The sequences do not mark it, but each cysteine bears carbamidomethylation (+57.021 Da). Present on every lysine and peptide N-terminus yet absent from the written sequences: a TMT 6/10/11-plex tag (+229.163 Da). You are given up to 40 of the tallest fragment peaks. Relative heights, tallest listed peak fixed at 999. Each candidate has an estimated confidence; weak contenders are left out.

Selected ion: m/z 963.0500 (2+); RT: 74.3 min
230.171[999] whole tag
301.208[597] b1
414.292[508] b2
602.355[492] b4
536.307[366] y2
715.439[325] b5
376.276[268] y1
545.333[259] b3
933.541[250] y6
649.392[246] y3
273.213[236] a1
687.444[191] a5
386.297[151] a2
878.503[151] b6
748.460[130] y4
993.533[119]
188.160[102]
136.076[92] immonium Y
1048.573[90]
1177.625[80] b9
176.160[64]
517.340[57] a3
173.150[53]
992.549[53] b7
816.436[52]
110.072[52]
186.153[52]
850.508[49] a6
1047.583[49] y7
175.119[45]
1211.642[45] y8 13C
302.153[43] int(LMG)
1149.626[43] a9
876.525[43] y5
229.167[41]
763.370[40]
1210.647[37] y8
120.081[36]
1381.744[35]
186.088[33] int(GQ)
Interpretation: ALMGLYNGQVLCK (strong)
PTMs: only the fixed ones | Formula: C80[13C]8H147N19[15N]2O22S2 | Calculated monoisotopic mass: 1924.0680 Da | Error: +9.1 ppm | Share of listed intensity explained: 88% | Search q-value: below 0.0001 | Species: Mus musculus | Precursor neutral mass: 1924.085 Da | Order not fixed by the main ion series: none

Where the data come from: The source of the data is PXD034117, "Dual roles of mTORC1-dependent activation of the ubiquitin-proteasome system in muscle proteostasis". Source organism: Mus musculus. Digest: trypsin. The peptides were measured on Q Exactive HF.